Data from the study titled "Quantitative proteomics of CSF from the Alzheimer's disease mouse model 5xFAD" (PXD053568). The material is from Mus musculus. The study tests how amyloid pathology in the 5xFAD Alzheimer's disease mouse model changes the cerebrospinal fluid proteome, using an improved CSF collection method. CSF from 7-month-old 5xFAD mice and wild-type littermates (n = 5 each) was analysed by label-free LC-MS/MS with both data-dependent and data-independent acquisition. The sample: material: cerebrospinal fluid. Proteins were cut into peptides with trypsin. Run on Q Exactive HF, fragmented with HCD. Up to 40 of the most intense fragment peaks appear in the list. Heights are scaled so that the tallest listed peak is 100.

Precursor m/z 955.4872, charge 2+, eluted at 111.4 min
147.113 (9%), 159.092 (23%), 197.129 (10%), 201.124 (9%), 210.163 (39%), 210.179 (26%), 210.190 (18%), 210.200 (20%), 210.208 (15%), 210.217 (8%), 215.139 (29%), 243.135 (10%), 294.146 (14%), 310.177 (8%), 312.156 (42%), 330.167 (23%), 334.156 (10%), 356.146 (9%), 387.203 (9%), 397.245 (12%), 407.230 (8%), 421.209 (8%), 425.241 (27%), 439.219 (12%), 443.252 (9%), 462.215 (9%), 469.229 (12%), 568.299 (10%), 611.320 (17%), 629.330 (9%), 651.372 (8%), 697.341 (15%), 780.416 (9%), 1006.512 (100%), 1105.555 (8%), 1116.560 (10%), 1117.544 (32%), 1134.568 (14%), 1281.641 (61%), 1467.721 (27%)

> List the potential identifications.
EISLWFQPEELVEYK [very high, 99%]

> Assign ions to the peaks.
147.113: y1; 159.092: W immonium; 201.124: internal IS; 215.139: a2; 243.135: b2; 310.177: y2; 312.156: b3-H2O; 330.167: b3; 334.156: internal WF; 356.146: internal PEE; 387.203: internal SLW; 421.209: y3-H2O; 425.241: b4-H2O; 439.219: y3; 443.252: b4; 462.215: internal WFQ; 469.229: internal PEEL; 568.299: internal PEELV; 611.320: b5-H2O; 629.330: b5; 651.372: y5; 697.341: internal PEELVE; 780.416: y6; 1006.512: y8; 1116.560: y9-H2O; 1117.544: y9-NH3; 1134.568: y9; 1281.641: y10; 1467.721: y11

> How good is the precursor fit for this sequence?
The calculated m/z comes out at 955.4827, for an error of +4.7 ppm.